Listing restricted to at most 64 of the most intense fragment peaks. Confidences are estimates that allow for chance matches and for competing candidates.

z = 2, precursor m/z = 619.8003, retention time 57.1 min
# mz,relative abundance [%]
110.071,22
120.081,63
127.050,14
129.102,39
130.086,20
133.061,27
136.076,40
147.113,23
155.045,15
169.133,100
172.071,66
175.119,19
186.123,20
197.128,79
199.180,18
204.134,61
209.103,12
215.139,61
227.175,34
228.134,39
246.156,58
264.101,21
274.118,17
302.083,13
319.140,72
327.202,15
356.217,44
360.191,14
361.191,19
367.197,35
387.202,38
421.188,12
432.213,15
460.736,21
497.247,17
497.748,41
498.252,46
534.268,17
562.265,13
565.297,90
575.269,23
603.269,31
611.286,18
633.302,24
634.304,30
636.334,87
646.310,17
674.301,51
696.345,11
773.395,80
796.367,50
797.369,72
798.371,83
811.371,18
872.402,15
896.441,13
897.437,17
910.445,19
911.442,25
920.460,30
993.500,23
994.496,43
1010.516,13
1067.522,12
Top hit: GNFFHAPTYGK, 0.99
Modified residues: none
Formula: C59H79N15O15
Precursor mass error: -1.6 ppm
Intensity explained: 46%
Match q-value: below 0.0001
Protein match: Guanine deaminase (BSQ49_09050, A0A3Q8CA90)
Residues: 9-19
Protein's organism: Liquorilactobacillus hordei
Measured neutral mass: 1237.586 Da
Assigned peaks: imm H 110.071, imm F 120.081, y1-H2O 129.102, y1-NH3 130.086, imm Y 136.076, y1 147.113, b2-NH3 155.045, b2 172.071, y2-H2O 186.123, y2 204.134, internal HA 209.103, b3 319.140, y3 367.197, y7++ 387.202, y8++ 460.736, y9++ 534.268, y5 565.297, a5 575.269, b5 603.269, parent-NH3++ 611.286, y6 636.334, a6 646.310, b6 674.301, y7 773.395, b8 872.402, y8 920.460, y9 1067.522

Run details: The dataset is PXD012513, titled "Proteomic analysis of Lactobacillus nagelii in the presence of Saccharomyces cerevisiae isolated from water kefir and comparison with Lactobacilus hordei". The sample: organism: Liquorilactobacillus hordei; strain: TMW 1.1822; material: whole culture cells; treatment: none (single culture); time: 10 hour; medium: water kefir medium. Proteins were subjected to digestion with trypsin. Recorded with HCD fragmentation (instrument: Q Exactive HF).